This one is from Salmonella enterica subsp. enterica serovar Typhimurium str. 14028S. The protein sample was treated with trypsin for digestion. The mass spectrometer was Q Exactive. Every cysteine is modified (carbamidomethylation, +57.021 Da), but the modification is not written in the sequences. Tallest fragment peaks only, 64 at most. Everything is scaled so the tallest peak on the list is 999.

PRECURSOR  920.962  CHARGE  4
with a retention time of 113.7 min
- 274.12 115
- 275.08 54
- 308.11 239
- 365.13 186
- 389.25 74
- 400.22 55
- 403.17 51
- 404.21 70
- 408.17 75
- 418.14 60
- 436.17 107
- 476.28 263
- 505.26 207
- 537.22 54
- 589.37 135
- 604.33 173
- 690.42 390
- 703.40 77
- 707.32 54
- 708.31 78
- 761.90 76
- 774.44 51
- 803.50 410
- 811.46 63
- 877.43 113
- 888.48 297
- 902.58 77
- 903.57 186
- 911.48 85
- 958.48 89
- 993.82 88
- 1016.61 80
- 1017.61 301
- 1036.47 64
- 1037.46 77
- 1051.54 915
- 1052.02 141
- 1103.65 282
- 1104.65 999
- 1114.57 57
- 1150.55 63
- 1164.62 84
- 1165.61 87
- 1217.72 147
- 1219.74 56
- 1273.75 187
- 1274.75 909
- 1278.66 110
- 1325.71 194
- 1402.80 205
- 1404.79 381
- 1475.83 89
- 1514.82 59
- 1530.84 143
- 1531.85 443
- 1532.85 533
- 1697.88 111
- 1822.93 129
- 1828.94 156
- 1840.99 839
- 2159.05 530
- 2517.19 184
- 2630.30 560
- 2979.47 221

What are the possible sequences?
{"CNKPVVLVGAMRPSTSMSADGPFNLYNAVVTAADK": 0.99}

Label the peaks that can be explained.
275.08  b2
403.17  b3
404.21  y4
505.26  y5
604.33  y6
703.40  y7
761.90  y14 2+
774.44  y8
811.46  b7
877.43  b25 3+
888.48  y9
958.48  b18 2+
1051.54  y10
1164.62  y11
1278.66  y12
1325.71  b12
1697.88  b16
1828.94  b17
2159.05  b21
2517.19  b24
2630.30  b25